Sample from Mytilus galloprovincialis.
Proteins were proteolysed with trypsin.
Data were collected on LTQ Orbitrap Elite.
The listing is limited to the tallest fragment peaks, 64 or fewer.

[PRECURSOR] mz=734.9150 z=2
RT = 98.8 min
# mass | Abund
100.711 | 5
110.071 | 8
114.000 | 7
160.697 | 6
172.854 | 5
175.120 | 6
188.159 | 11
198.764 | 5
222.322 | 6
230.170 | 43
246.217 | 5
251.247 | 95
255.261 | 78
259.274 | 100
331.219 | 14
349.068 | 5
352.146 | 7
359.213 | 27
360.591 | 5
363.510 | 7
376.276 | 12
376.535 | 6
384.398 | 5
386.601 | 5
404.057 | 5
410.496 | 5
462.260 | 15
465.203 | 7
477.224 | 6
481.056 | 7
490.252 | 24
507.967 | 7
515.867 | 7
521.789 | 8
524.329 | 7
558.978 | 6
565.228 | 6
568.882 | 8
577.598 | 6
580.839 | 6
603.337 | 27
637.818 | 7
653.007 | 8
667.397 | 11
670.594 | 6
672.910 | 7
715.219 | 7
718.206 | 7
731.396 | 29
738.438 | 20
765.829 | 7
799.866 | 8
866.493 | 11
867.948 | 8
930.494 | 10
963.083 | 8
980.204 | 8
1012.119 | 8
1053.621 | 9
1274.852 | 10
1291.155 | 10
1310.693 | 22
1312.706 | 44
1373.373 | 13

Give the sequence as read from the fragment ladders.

Neutral precursor mass: 1467.815 Da, from m/z 734.9150 at charge 2+.

The y ions, taken from the C-terminus, build up from water plus a proton (19.018):
y1 376.276: +357.258 = K(+229.16)
y3 667.397: +291.121 = a gap consistent with Q + Y
y4 738.438: +71.041 = A
y5 866.493: +128.055 = Q
Delta mass, final y ion to intact peptide (MH+): 602.33 = an open gap

b fragments, read from the N-terminus, starting with one proton (1.007):
b1 359.213: +358.206 = E with the terminal +229.16
b2 490.252: +131.039 = M
b3 603.337: +113.085 = L/I
b4 731.396: +128.059 = Q
b6 930.494: +199.098 = a gap consistent with A + Q
From the end of the b ladder to the whole peptide (MH+, less water): 520.32 = a gap consistent with K(+229.16) + Y

Between the cleavages of b 930.494 and y 667.397, by the precursor mass: 128.06 = Q
Between the cleavages of b 930.494 and y 376.276, by the precursor mass: 163.06 = Y

Sequence matched: (tmt)-EMLQAQYK(tmt) (theoretical mass 1467.816 Da). The steps do not tell L from I, so the letters chosen there are not shown by the ladders.

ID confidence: very strong, 99%
Peak identities:
intact tag	230.170
b4	731.396
b3	603.337
b1	359.213
b2	490.252
y4	738.438
a2	462.260
a1	331.219
y1	376.276
y3	667.397
y5	866.493
b6	930.494